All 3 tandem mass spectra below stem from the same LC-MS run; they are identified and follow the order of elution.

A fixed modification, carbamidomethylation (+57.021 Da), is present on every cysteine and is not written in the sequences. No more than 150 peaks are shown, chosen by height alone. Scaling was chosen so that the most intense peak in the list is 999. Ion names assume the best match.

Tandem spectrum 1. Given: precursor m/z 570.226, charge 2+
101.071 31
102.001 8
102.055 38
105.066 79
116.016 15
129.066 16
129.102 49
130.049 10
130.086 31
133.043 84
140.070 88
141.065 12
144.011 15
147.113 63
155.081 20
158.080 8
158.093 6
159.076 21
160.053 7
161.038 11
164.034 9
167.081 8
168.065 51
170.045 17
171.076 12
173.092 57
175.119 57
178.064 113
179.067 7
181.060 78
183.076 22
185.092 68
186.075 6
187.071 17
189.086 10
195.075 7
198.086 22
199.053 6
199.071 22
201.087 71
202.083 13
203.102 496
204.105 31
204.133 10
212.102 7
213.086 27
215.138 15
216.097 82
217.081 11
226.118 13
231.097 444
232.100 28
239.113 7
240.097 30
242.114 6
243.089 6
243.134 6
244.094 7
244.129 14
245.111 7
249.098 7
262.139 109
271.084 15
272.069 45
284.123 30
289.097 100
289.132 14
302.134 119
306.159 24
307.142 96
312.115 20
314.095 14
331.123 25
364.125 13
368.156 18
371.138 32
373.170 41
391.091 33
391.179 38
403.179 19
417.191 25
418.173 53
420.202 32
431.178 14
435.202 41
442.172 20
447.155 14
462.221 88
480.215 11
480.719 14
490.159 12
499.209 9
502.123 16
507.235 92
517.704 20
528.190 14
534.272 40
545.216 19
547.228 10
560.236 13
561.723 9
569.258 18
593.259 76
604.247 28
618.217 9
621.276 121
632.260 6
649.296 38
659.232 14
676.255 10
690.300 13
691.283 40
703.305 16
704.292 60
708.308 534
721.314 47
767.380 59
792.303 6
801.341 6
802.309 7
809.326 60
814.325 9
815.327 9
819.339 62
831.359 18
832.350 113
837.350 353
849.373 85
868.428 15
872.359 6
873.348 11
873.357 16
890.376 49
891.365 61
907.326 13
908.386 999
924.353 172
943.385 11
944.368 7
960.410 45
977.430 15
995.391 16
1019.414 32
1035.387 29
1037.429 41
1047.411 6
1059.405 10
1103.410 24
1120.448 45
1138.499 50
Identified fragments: immonium Q 101.071, y1-H2O+ 129.102, y1-NH3+ 130.086, immonium C(cam) 133.043, y1+ 147.113, b2-H2O+ 198.086, b2-NH3+ 199.071, b2+ 216.097, y2-H2O+ 289.132, y2+ 307.142, b3-NH3+ 314.095, b3+ 331.123, y3-H2O+ 417.191, y3-NH3+ 418.173, y3+ 435.202, y8-H2O++ 517.704, y4+ 534.272, y5+ 649.296, y6-NH3+ 792.303, y6+ 809.326, y7-NH3+ 907.326, y7+ 924.353, y8-NH3+ 1035.387
ID: SQDCDVQCK 0.90
Probable co-eluting peptide: CQQQMAEDK, charge 2, m/z 569.24; its peaks: y2+ 262.139, b2+ 289.097, y3+ 391.179, y4+ 462.221, b4+ 545.216, y5+ 593.259, b5+ 676.255, y6+ 721.314, y7+ 849.373, y8+ 977.430

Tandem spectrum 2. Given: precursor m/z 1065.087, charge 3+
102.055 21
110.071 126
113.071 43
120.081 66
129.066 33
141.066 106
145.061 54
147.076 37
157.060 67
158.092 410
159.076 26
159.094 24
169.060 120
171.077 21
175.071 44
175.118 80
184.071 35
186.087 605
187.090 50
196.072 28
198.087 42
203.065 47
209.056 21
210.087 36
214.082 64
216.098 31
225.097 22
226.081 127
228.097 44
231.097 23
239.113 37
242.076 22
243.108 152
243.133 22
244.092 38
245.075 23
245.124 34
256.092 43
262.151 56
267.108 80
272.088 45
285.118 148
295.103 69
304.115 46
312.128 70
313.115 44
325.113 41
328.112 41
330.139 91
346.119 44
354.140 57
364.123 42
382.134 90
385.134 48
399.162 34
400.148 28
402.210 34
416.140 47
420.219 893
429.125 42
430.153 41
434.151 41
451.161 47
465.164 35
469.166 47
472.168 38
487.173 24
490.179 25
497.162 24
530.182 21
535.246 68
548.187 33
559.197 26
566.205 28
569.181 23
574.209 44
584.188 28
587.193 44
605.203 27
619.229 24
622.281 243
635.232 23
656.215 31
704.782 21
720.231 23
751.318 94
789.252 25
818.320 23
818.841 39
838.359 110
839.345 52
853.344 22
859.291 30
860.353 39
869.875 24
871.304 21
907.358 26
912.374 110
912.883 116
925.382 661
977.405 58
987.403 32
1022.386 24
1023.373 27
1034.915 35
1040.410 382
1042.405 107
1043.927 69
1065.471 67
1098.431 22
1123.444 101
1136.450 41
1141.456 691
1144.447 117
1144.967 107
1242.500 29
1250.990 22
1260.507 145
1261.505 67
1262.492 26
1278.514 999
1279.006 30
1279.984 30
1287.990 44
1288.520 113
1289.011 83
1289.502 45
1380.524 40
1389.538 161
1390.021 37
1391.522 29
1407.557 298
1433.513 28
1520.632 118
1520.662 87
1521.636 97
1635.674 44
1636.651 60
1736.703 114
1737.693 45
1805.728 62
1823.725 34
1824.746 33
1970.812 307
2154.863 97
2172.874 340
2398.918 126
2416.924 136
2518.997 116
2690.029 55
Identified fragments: immonium E 102.055, immonium H 110.071, immonium F 120.081, AG internal 129.066, GT-H2O internal 141.066, GS internal 145.061, SS-CO internal 147.076, SS-H2O internal 157.060, a2+ 158.092, GT internal 159.076, a2+ isotope 159.094, b2-NH3+ 169.060, SS internal 175.071, y1+ 175.118, b2+ 186.087, b2+ isotope 187.090, AGS-H2O internal 198.087, SD internal 203.065, AGS internal 216.098, b3-H2O+ 225.097, b3-NH3+ 226.081, TE internal 231.097, HT internal 239.113, b3+ 243.108, LE internal 243.133, ED internal 245.075, y2-NH3+ 245.124, y2+ 262.151, EH internal 267.108, STD internal 304.115, b4-H2O+ 312.128, b4-NH3+ 313.115, b4+ 330.139, HTD internal 354.140, b5-H2O+ 399.162, b5-NH3+ 400.148, y4-H2O+ 402.210, y4+ 420.219, b6-NH3+ 487.173, y5+ 535.246, b7+ 619.229, y6+ 622.281, y7+ 751.318, y8+ 838.359, y16-NH3++ 860.353, y17++ 912.374, y17++ isotope 912.883, y9+ 925.382, y18-NH3++ 977.405, y10-H2O+ 1022.386, y10-NH3+ 1023.373, y19-NH3++ 1034.915, y10+ 1040.410, y11-H2O+ 1123.444, y11+ 1141.456, y21++ 1144.447, y23-NH3++ 1250.990, y12-H2O+ 1260.507, y12-H2O+ isotope 1261.505, y12+ 1278.514, y26-NH3++ 1380.524, y13-H2O+ 1389.538, y13+ 1407.557, y14+ 1520.632, y14+ isotope 1521.636, y15+ 1635.674, y16+ 1736.703, y16+ isotope 1737.693, y17-H2O+ 1805.728, y17+ 1823.725, y18+ 1970.812, y20-H2O+ 2154.863, y20+ 2172.874, y22-H2O+ 2398.918, y22+ 2416.924, y25+ 2690.029
ID: NAGSSSDGTEDSDFSTDLEHTDSSESDGTSR 0.99

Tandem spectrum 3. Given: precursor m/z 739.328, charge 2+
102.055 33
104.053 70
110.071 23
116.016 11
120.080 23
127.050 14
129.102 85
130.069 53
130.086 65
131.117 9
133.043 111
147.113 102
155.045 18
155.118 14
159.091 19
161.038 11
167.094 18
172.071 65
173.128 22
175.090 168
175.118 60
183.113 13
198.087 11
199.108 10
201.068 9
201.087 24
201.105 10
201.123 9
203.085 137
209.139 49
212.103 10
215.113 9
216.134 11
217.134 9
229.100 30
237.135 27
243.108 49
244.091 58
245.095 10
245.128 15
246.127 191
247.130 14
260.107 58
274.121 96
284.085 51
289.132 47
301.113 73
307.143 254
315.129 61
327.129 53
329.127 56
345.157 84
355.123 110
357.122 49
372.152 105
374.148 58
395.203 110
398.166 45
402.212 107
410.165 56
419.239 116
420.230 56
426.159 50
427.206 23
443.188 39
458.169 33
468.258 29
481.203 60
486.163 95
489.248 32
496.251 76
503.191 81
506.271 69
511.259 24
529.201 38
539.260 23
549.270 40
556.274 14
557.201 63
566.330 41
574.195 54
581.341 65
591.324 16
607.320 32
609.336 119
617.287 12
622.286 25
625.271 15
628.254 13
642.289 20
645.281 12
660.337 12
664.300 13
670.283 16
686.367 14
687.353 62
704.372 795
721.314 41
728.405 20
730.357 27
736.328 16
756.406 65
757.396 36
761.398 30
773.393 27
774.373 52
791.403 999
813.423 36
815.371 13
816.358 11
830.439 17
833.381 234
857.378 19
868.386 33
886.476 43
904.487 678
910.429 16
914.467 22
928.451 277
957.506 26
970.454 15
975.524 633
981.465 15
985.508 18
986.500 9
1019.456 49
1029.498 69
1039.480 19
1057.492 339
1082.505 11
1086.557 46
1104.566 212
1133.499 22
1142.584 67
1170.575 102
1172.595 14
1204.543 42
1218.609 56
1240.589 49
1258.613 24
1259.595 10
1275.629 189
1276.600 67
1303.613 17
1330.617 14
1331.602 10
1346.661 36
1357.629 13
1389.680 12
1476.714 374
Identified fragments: y1-H2O+ 129.102, y1-NH3+ 130.086, a1+ 133.043, y1+ 147.113, immonium W 159.091, a2+ 246.127, a2+ isotope 247.130, b2+ 274.121, b3+ 345.157, a5+ 617.287, y5+ 622.286, b5-NH3+ 628.254, b5+ 645.281, y6+ 736.328, y7-H2O+ 815.371, y7-NH3+ 816.358, y7+ 833.381, y8+ 1019.456, y9+ 1133.499, y10+ 1204.543
ID: CLANWPNCSDLK 0.90

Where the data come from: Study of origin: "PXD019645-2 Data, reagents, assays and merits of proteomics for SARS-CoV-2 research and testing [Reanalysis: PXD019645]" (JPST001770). Cell line proteomes, deep-scale with peptide fractionation; LC-MS/MS on an Orbitrap Fusion Lumos; reanalysed with MaxQuant. Proteins were cut into peptides with trypsin. The spectra were recorded on Orbitrap Fusion Lumos.